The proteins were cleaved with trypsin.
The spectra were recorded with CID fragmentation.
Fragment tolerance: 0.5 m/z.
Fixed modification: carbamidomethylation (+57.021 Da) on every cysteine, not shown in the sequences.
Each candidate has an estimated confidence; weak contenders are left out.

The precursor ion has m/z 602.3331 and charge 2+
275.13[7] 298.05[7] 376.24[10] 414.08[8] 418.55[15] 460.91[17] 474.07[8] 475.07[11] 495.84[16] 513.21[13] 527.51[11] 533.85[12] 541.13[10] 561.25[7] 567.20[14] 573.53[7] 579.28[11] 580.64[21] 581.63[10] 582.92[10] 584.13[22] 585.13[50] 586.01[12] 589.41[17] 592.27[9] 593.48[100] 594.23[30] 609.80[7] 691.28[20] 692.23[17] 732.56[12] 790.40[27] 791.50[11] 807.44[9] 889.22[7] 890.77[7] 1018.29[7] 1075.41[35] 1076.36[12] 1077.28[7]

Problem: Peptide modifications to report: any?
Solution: No, none.

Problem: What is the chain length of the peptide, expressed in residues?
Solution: Number of residues: 12.

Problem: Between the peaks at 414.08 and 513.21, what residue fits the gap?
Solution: The match is valine (V): gap 99.13, residue mass 99.07.

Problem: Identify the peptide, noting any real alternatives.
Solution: KGEVVSEVTGAK
Estimated confidence: 99%

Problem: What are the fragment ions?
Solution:
y(3)+ 275.13
b(3)-NH3+ 298.05
y(4)+ 376.24
b(4)+ 414.08
y(5)+ 475.07
b(5)+ 513.21
p-H2O++ 593.48
y(7)+ 691.28
y(8)+ 790.40
y(8)+ isotope 791.50
y(9)+ 889.22
y(10)+ 1018.29
y(11)+ 1075.41
y(11)+ isotope 1076.36

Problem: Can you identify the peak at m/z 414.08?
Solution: What appears at m/z 414.08 is b(4)+, namely the first 4 residues (KGEV), charge 1+.

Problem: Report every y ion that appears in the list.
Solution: y3, y4, y5, y7, y8, y9, y10 and y11.

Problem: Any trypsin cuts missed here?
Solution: 1 found, after K1.

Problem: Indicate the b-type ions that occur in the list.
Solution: b4 and b5.